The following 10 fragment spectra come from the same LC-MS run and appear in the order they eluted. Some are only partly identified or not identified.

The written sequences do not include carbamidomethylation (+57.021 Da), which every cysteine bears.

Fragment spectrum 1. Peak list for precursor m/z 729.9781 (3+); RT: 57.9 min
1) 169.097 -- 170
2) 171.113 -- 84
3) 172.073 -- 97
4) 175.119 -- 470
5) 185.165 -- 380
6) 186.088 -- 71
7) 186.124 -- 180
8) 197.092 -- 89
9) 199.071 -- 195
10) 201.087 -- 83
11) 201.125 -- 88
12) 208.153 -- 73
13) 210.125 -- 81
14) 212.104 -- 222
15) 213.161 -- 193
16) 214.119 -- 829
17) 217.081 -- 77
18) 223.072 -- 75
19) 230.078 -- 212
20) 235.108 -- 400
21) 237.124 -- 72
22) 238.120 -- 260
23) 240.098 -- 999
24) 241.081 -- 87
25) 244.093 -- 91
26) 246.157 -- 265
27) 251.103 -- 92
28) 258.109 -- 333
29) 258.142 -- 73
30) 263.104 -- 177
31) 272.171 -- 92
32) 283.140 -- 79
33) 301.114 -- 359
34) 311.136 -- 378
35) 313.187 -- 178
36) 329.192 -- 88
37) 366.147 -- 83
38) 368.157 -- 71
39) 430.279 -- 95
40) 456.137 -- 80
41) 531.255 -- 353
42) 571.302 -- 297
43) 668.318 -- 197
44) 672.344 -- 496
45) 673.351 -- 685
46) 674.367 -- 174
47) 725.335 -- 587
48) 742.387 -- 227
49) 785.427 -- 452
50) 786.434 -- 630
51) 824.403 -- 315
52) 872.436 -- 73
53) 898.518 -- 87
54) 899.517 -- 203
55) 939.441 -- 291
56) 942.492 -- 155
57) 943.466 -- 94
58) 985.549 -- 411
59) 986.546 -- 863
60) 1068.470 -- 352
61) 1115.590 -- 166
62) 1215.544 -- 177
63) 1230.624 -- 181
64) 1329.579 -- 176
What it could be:
1. EQAGGDATENFEDVGHSTD(-18.01)AR: tentative, 50%
2. EQAGGDATENFEDVGHST(-18.01)DAR: doubtful, 25%
3. EQAGGDATENFEDVGHS(-18.01)TDAR: doubtful, 15%
The doubt is over which residue is modified.
Species: Taeniopygia guttata | Precursor neutral mass: 2186.912 Da
Labelled peaks, taking the likeliest candidate: 240.098 is b2-18, 725.335 is y7, 175.119 is y1, 311.136 is b3-18, 301.114 is internal AGGD, 531.255 is y5, 1068.470 is y10, 258.109 is b2, 824.403 is y8, 939.441 is y9, 246.157 is y2, 230.078 is internal GGD, 668.318 is y6, 1215.544 is y11, 1329.579 is y12, 244.093 is internal GDA, 241.081 is b2-17, 186.088 is internal AGG, 368.157 is b4-18

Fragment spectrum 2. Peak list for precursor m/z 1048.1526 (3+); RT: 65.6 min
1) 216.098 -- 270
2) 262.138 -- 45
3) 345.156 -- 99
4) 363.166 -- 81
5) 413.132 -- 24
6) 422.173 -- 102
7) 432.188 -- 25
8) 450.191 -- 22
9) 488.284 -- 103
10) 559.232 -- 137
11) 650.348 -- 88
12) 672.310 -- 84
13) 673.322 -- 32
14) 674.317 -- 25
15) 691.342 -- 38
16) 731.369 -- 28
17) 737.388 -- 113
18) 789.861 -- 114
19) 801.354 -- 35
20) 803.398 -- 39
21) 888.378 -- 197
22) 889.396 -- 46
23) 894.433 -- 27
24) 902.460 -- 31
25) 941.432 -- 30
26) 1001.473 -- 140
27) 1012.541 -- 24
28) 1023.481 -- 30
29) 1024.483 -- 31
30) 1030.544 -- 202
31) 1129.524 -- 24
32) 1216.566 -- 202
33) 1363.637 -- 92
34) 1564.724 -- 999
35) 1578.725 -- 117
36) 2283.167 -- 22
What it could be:
1. AEQLDPTNMTYVTNQAAVYFETGEYER via the M+2 peak: doubtful, 35%
Precursor neutral mass: 3141.436 Da (M+2 peak)
Labelled peaks: 1578.725 is b14, 1363.637 is b12, 889.396 is y15^2+, 450.191 is y3-17

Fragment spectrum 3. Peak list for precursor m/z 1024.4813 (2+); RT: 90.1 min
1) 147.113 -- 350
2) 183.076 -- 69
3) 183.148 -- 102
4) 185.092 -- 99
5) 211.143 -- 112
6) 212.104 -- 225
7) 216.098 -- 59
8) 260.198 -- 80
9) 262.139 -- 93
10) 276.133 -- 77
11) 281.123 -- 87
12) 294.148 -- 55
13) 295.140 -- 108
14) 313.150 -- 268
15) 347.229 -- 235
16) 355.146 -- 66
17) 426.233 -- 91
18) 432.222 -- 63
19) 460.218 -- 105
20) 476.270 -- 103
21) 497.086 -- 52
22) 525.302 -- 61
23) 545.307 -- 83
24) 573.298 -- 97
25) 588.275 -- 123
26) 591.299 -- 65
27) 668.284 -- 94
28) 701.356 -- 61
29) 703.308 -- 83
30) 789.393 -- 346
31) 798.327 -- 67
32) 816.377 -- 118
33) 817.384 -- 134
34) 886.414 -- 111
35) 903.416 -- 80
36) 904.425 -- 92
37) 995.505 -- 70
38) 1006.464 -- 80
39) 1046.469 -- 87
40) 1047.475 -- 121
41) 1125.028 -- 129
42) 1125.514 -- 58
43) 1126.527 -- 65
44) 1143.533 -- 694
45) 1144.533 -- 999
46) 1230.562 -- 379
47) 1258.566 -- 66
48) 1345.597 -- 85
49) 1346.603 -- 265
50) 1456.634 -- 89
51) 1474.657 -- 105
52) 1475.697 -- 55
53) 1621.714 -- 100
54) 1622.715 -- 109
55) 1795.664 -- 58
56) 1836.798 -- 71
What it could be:
1. IPSQFQDSPPCPTDESIK via the M+2 peak: confident, 99%
Monoisotopic mass: 2044.9412 Da | Species: Taeniopygia guttata | Precursor neutral mass: 2046.948 Da (M+2 peak)
Labelled peaks: 1144.533 is y10 isotope, 1143.533 is y10, 1230.562 is y11, 147.113 is y1, 789.393 is y7, 313.150 is internal PSQ, 1346.603 is y12 isotope, 347.229 is y3, 817.384 is b7 isotope, 588.275 is internal PSQFQ, 1047.475 is y9 isotope, 816.377 is b7, 211.143 is b2, 295.140 is internal PSQ-18, 460.218 is internal PSQF, 476.270 is y4, 183.148 is a2, 185.092 is internal PS, 573.298 is b5, 904.425 is b8 isotope, 426.233 is b4, 1456.634 is y13-17, 1046.469 is y9, 1345.597 is y12, 545.307 is a5, 260.198 is y2, 903.416 is b8, 276.133 is internal QF, 1126.527 is y10-17, 591.299 is y5, 701.356 is b6, 216.098 is internal SQ, 1125.514 is y10-18

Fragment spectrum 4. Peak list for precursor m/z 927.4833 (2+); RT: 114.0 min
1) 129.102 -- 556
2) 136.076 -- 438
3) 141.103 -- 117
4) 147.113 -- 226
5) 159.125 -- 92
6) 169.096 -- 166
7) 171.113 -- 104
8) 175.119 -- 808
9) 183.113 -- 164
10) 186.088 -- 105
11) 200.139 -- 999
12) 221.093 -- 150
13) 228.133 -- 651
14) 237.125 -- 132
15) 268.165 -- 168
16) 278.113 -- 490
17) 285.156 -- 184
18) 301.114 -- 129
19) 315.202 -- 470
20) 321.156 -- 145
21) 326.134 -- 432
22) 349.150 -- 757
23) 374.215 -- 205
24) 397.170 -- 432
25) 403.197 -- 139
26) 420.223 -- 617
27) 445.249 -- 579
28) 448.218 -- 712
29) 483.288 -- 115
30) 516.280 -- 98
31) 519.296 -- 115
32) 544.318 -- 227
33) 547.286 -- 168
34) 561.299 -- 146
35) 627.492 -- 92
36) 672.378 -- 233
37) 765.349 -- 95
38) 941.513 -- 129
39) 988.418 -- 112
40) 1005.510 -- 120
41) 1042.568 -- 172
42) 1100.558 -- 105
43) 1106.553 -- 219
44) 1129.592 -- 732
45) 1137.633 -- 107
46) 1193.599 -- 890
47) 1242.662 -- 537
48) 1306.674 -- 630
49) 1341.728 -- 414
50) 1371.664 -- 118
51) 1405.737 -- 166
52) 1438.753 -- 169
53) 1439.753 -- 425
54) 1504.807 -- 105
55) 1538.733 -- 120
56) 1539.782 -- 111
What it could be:
1. GYGAVVLSTSM(+15.99)VQVAAQR via the M+1 peak: confident, 99%
Monoisotopic mass: 1851.9513 Da | Species: Taeniopygia guttata | Precursor neutral mass: 1852.952 Da (M+1 peak)
Labelled peaks: 200.139 is internal VQ-28, 1193.599 is y11, 175.119 is y1, 349.150 is b4, 1129.592 is y11-64, 448.218 is b5, 228.133 is internal VQ, 1306.674 is y12, 420.223 is a5, 445.249 is y4, 278.113 is b3, 136.076 is Y immonium, 672.378 is y6, 544.318 is y5, 1106.553 is y10, 374.215 is y3, 1042.568 is y10-64, 547.286 is b6, 1405.737 is y13, 221.093 is b2, 321.156 is a4, 941.513 is y9-64, 1005.510 is y9, 1504.807 is y14, 171.113 is internal AV

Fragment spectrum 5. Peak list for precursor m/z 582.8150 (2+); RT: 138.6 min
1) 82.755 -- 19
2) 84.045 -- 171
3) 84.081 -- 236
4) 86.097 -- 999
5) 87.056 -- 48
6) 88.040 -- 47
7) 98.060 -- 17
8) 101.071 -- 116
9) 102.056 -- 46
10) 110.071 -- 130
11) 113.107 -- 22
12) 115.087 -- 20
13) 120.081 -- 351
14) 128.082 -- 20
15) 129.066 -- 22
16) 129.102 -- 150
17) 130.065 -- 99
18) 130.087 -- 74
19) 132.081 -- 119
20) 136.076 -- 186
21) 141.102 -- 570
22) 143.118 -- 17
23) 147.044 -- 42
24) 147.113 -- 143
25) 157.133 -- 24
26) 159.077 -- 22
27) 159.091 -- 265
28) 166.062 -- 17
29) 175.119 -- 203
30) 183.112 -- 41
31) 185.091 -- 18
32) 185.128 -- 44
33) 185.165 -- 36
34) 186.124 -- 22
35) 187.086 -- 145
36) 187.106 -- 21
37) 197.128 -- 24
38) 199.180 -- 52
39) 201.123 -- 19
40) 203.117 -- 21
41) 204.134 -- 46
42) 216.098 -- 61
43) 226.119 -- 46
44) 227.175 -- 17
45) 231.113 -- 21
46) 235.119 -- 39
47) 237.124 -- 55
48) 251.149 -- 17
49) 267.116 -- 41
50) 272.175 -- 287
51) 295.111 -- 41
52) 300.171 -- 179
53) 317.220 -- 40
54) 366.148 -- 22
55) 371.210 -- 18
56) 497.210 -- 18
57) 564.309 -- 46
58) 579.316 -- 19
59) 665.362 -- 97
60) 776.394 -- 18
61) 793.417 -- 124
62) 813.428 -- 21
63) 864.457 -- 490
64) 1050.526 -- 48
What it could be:
1. LWAQTFLER via the M+1 peak: confident, 99%
Monoisotopic mass: 1162.6135 Da | Species: Taeniopygia guttata | Precursor neutral mass: 1163.615 Da (M+1 peak)
Labelled peaks: 86.097 is L/I immonium, 864.457 is y7, 120.081 is F immonium, 272.175 is a2, 159.091 is W immonium, 175.119 is y1, 300.171 is b2, 84.045 is E-18 immonium, 793.417 is y6, 101.071 is Q immonium, 665.362 is y5, 1050.526 is y8, 102.056 is E immonium, 564.309 is y4, 776.394 is y6-17, 371.210 is b3

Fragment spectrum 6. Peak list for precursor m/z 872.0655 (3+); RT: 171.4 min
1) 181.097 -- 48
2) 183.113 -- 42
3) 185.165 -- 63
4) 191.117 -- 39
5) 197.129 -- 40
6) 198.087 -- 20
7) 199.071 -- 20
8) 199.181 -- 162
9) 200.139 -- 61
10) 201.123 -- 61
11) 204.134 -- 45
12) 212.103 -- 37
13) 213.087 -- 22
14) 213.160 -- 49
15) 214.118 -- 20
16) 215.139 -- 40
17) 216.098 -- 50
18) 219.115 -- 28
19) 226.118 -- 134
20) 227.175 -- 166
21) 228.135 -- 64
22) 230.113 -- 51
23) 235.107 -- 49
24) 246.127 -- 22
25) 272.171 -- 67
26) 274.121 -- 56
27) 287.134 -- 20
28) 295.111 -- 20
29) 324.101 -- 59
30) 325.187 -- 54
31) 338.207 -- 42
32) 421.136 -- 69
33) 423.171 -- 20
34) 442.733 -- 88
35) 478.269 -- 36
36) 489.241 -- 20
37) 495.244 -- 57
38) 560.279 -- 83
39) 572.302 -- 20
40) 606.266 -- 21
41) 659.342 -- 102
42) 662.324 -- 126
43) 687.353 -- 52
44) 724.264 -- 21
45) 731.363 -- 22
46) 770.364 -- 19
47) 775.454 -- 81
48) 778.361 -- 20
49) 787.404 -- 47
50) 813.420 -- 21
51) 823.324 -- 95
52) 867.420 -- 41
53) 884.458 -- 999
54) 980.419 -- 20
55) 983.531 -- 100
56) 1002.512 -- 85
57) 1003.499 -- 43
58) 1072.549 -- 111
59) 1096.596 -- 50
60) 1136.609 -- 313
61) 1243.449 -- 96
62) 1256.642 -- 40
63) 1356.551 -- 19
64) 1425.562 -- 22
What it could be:
1. YCVGDEVSM(+15.99)ADLCLVPQVANAER via the M+2 peak: confident, 99%
Monoisotopic mass: 2611.1717 Da | Species: Taeniopygia guttata | Precursor neutral mass: 2613.175 Da (M+2 peak)
Labelled peaks: 884.458 is y8, 226.118 is internal PQ, 659.342 is y6, 983.531 is y9, 1243.449 is b11, 823.324 is b7, 442.733 is y8^2+, 560.279 is y5, 421.136 is internal SM(+15.99)AD, 228.135 is internal QV, 185.165 is internal LV-28, 200.139 is internal QV-28, 324.101 is b2, 274.121 is internal LC, 325.187 is internal VPQ, 1096.596 is y10, 213.160 is internal LV, 787.404 is y7, 867.420 is y8-17, 197.129 is internal VP, 1256.642 is y11, 246.127 is internal LC-28, 724.264 is b6, 423.171 is b3, 489.241 is y4, 287.134 is y2-17, 1356.551 is b12, 770.364 is y7-17

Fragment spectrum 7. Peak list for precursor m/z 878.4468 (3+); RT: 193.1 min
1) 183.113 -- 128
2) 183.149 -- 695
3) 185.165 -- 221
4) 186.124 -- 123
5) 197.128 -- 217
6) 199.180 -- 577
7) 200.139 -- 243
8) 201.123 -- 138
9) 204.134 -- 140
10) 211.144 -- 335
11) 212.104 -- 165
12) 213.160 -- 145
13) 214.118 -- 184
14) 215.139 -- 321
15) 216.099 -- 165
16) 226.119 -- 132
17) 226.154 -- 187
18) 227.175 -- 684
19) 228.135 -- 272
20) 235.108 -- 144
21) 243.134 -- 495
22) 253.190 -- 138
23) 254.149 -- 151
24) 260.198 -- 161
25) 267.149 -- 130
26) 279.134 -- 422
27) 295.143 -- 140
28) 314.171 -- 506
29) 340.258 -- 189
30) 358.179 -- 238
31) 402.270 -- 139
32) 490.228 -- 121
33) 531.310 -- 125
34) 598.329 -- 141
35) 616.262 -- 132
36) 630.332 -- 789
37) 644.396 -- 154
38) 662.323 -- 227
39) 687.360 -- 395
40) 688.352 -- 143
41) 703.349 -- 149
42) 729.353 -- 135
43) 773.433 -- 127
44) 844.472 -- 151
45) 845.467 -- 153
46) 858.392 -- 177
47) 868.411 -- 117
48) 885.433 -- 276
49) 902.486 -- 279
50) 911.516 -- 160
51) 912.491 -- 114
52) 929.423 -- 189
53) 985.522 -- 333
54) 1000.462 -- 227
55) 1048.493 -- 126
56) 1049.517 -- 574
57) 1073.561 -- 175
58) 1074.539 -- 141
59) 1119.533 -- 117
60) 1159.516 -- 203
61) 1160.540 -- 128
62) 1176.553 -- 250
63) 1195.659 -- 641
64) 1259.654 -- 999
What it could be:
1. LEAIETNNYAGPVPIM(+15.99)EEIEAAIK via the M+2 peak: confident, 99%
Monoisotopic mass: 2630.3149 Da | Precursor neutral mass: 2632.319 Da (M+2 peak)
Labelled peaks: 1259.654 is y11, 630.332 is y11^2+, 1195.659 is y11-64, 1049.517 is y9, 314.171 is b3, 243.134 is b2, 985.522 is y9-64, 215.139 is a2, 902.486 is y8, 885.433 is b8, 1176.553 is b11, 358.179 is internal PIM(+15.99), 1159.516 is b11-17, 260.198 is y2, 644.396 is y6, 254.149 is internal GPV, 598.329 is y11-64^2+, 402.270 is y4, 729.353 is internal PIM(+15.99)EEI, 616.262 is internal PIM(+15.99)EE, 226.119 is internal AGP, 773.433 is y7, 1048.493 is b9, 531.310 is y5, 868.411 is b8-17, 1119.533 is b10

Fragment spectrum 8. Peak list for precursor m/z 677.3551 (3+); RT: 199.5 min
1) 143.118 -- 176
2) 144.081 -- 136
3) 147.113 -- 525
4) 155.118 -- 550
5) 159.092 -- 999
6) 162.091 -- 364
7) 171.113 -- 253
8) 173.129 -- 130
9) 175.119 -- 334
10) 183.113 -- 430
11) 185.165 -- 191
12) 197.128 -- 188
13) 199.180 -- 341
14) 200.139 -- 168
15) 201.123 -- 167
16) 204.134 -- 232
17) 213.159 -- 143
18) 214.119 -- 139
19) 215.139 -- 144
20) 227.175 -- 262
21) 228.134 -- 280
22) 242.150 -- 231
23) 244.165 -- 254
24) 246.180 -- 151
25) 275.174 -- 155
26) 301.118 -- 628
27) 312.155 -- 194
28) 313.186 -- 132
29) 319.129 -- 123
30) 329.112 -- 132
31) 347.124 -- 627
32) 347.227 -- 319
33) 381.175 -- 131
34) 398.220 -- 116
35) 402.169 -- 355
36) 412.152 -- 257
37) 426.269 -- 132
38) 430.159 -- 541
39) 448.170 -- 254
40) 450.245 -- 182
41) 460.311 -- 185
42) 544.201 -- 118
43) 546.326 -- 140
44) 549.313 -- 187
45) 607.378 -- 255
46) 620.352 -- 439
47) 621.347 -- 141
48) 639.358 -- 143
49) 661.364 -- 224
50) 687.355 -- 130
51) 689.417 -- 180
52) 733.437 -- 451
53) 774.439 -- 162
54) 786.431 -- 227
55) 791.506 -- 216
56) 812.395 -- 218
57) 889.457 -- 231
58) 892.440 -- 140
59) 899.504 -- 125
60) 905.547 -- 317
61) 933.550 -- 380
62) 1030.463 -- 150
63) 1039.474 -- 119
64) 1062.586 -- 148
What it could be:
1. FHLLGAFLVSMGCATLYK via the M+2 peak: leaning, 70%
2. LISLTDENALAGNEELTVK: doubtful, 10%
Different peptides fit this precursor.
Precursor neutral mass: 2029.043 Da (M+2 peak)
Labelled peaks, taking the likeliest candidate: 147.113 is y1, 786.431 is b7, 812.395 is y7, 1030.463 is y9, 639.358 is b6, 621.347 is b6-18, 899.504 is b8, 398.220 is b3

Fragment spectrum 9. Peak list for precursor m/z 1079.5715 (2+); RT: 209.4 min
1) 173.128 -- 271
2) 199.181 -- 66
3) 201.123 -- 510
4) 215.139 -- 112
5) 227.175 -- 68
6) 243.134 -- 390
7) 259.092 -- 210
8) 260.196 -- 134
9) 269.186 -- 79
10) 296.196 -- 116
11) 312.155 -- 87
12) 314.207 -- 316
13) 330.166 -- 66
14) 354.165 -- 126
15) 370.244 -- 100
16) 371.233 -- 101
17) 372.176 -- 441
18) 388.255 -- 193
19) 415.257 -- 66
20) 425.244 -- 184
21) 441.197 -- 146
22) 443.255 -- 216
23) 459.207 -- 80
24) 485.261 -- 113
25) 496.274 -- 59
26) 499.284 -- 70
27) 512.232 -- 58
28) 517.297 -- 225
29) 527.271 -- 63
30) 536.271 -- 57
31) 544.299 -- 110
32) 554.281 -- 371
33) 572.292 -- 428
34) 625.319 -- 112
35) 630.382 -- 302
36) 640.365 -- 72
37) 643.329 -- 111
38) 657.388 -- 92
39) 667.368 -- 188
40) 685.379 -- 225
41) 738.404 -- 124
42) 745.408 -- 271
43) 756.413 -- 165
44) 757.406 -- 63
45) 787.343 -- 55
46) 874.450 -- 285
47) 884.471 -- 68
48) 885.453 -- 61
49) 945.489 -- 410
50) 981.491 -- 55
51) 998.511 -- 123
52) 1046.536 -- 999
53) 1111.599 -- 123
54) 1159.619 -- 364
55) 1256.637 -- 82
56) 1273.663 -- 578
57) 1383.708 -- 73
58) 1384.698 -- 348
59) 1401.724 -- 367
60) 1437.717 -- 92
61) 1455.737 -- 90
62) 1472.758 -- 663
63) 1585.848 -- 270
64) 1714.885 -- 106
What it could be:
1. SLLEELAQNITAEDLEQLK via the M+1 peak: confident, 99%
Monoisotopic mass: 2156.1212 Da | Species: Taeniopygia guttata | Precursor neutral mass: 2157.128 Da (M+1 peak)
Labelled peaks: 1046.536 is y9, 1472.758 is y13, 1273.663 is y11, 201.123 is b2, 372.176 is internal LEE, 572.292 is b5, 945.489 is y8, 243.134 is internal LE, 554.281 is b5-18, 1401.724 is y12, 1159.619 is y10, 1384.698 is y12-17, 314.207 is b3, 630.382 is y5, 874.450 is y7, 745.408 is y6, 173.128 is a2, 1585.848 is y14, 517.297 is y4, 685.379 is b6, 259.092 is internal EE, 388.255 is y3, 667.368 is b6-18, 756.413 is b7, 260.196 is y2, 354.165 is internal LEE-18, 738.404 is b7-18, 1111.599 is b10, 998.511 is b9, 296.196 is b3-18, 485.261 is internal LLEE, 215.139 is internal IT, 544.299 is a5, 1714.885 is y15, 370.244 is y3-18, 1455.737 is y13-17, 1256.637 is y11-17, 1383.708 is y12-18, 499.284 is y4-18, 227.175 is internal LL, 884.471 is b8, 199.181 is internal LL-28, 981.491 is b9-17

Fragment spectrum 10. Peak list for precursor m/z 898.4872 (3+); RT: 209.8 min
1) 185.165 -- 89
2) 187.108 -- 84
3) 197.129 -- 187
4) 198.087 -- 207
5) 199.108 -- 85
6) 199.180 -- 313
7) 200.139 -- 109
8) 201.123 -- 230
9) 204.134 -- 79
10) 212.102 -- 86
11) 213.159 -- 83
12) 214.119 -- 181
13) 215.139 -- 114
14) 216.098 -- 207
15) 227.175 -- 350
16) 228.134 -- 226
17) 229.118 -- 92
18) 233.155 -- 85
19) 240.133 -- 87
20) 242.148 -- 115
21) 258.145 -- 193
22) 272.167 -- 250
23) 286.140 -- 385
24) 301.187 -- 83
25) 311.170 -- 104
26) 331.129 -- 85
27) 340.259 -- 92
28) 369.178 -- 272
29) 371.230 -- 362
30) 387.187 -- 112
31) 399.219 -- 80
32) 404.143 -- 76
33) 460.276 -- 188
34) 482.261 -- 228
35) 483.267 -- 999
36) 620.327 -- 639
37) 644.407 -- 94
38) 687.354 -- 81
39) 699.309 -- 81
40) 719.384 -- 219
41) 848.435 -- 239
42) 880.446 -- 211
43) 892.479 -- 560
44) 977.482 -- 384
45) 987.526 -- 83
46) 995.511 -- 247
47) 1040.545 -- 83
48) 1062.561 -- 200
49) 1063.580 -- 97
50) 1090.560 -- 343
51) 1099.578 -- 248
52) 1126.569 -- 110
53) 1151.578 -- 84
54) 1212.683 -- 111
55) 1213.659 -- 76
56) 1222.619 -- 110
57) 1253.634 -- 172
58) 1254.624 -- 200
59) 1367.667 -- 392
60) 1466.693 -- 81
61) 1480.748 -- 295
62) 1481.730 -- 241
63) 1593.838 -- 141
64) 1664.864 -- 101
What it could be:
1. IDGITLSQSLAIINYLEEVHPNPR via the M+1 peak: confident, 99%
Monoisotopic mass: 2691.4232 Da | Species: Taeniopygia guttata | Precursor neutral mass: 2692.440 Da (M+1 peak)
Labelled peaks: 483.267 is y4, 620.327 is y5, 892.479 is p-17^3+, 1367.667 is y11, 286.140 is b3, 977.482 is y8, 371.230 is a4, 227.175 is internal II, 1090.560 is y9, 199.180 is internal II-28, 1480.748 is y12, 272.167 is y2, 848.435 is y7, 201.123 is a2, 482.261 is b5-18, 228.134 is internal IN, 719.384 is y6, 216.098 is internal SQ, 198.087 is internal SQ-18, 258.145 is a3, 197.129 is internal IT-18, 1253.634 is y10, 1593.838 is y13, 215.139 is internal IT, 387.187 is internal DGIT, 1212.683 is b12, 200.139 is internal IN-28, 1664.864 is y14, 229.118 is b2, 212.102 is internal PN, 1040.545 is y18^2+, 399.219 is b4

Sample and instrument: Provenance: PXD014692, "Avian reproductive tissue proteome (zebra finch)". Origin (species): Taeniopygia guttata. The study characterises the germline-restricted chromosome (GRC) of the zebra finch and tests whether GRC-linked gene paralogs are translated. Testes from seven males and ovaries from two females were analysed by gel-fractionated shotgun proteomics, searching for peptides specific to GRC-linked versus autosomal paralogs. Sample conditions: run type: fraction series; extract: RIPA buffer protein extract, SDS-PAGE in-gel tryptic digest. Protein cleavage by trypsin. Acquired on Q Exactive with HCD.